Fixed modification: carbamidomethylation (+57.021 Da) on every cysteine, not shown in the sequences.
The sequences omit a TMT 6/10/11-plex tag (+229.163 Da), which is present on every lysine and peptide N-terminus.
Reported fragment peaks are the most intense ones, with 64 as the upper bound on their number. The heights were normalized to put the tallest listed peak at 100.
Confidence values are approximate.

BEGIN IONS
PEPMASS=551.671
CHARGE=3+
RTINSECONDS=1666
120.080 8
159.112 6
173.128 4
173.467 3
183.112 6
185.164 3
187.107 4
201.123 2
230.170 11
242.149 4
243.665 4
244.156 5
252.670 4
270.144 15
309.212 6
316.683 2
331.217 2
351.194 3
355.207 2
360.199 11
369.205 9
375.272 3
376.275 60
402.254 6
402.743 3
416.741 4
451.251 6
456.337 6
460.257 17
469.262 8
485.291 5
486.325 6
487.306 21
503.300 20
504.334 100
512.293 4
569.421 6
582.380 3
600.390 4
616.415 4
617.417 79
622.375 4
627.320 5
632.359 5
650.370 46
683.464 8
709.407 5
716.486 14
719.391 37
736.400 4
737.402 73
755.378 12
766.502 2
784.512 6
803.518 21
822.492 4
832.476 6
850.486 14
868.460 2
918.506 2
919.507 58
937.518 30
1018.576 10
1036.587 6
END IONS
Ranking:
1. TATFSISVLQK: very strong, 99%
Molecular formula: C70[13C]8H131N15[15N]2O21
Explained intensity: 82%
Bond coverage: 10 of 10
Protein match: ATP-dependent RNA helicase eIF4A (CTHT_0067210, G0SGQ7)
Species: Chaetomium thermophilum
Ion assignments: 504.334 (y2), 617.417 (y3), 737.402 (b5), 376.275 (y1), 919.507 (b7-H2O), 650.370 (b4), 719.391 (b5-H2O), 937.518 (b7), 487.306 (y2-NH3), 803.518 (y5), 503.300 (b3), 716.486 (y4), 850.486 (b6), 230.170 (whole tag), 1018.576 (b8-H2O), 120.080 (imm(F)), 486.325 (y2-H2O), 402.254 (b2), 183.112 (internal SI-H2O), 309.212 (y3^2), 1036.587 (b8), 832.476 (b6-H2O), 159.112 (internal SV-CO), 244.156 (y2-NH3^2), 709.407 (a5), 632.359 (b4-H2O), 485.291 (b3-H2O), 187.107 (internal SV), 622.375 (a4), 822.492 (a6), 600.390 (y3-NH3), 173.128 (internal SI-CO), 242.149 (internal LQ), 252.670 (y2^2), 201.123 (internal SI), 331.217 (b1)

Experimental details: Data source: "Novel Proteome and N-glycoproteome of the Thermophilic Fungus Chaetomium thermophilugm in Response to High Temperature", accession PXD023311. The material is from Thermochaetoides thermophila. Conditions of this sample: strain: CGMCC 3.17990; material: mycelium; medium: CCM medium; time: 3 days growth; temperature: 30, 50 and 55 °C mixed in one TMT set; fraction: 12. The peptides result from digestion with trypsin. Which instrument and fragmentation? Q Exactive Plus and HCD.